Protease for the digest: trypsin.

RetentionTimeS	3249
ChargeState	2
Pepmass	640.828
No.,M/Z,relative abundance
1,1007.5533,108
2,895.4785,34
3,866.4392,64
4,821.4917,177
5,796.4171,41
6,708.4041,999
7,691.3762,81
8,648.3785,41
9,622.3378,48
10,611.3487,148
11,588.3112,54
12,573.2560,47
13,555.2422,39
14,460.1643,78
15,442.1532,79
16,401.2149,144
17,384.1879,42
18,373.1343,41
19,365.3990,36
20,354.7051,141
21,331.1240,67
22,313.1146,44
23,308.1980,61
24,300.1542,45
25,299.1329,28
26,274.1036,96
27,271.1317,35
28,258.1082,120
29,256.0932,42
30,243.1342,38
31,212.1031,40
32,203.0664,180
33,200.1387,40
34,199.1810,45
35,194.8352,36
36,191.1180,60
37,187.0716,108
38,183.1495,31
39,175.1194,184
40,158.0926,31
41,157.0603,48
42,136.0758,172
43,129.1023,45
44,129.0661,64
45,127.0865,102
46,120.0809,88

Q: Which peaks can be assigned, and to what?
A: 129.07 = internal-AG, 158.09 = y1-NH3, 175.12 = y1, 187.07 = internal-DA, 203.07 = b2, 243.13 = internal-EL, 256.09 = b3-H2O, 258.11 = internal-AGE, 274.10 = b3, 300.15 = internal-GEL, 308.20 = internal-LPP, 313.11 = b4-H2O, 331.12 = b4, 354.71 = y6 2+, 373.13 = internal-DAGE, 384.19 = y3-NH3, 401.21 = y3, 442.15 = b5-H2O, 460.16 = b5, 555.24 = b6-H2O, 573.26 = b6, 588.31 = y11-H2O 2+, 611.35 = y5, 691.38 = y6-NH3, 708.40 = y6, 821.49 = y7, 1007.55 = y9

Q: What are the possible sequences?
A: SDAGELPPLPER
How sure: 99%

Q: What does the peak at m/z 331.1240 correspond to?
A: m/z 331.1240 is labelled b4, which refers to the first 4 residues (SDAG), charge 1+.

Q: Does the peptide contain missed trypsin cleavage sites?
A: Zero.